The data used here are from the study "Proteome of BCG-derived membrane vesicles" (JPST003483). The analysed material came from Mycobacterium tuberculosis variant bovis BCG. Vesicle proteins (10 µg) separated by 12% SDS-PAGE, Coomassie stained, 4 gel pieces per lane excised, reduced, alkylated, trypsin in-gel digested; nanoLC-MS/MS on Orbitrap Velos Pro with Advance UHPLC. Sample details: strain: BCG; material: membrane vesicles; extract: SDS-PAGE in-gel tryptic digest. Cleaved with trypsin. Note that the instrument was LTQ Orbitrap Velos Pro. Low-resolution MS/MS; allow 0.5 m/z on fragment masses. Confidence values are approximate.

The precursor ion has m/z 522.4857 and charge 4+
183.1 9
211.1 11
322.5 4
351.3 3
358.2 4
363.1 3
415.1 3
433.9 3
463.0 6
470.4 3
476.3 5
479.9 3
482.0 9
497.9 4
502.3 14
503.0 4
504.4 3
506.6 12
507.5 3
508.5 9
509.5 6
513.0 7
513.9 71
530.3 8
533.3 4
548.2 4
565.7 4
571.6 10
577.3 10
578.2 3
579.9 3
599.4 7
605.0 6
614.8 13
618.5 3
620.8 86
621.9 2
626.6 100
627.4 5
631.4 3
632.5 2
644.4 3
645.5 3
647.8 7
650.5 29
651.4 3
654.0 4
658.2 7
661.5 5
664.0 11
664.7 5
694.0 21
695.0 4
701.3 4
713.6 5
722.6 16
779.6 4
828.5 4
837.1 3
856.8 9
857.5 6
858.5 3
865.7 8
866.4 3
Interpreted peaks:
  626.6 y16^3
  650.5 y10^2
  694.0 y11^2
  722.6 y12^2
  502.3 a5
  664.0 y17^3
  211.1 b2
  577.3 y15^3
  482.0 y12^3
  183.1 a2
  530.3 b5
  533.3 y4
  358.2 b3
  701.3 b7
Rank 1: PLFGDNGSGM[+15.9949]HC[+57.0215]HQSLWK (prob. 0.99)
Mods: oxidation on M10 and carbamidomethylation on C12 | Molecular formula: C90H131N27O27S2 | Calculated monoisotopic mass: 2085.9149 Da | Mass error: -0.6 ppm | Cleavages seen: 8 of 17 | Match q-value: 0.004 | Source protein: Glutamine synthetase (glnA1, P9WN39) | Residues: 266-283 | Protein's organism: Mycobacterium tuberculosis | Precursor neutral mass: 2085.914 Da | Stretches of unproven order: G4-D5, G9-Q14, S15-K18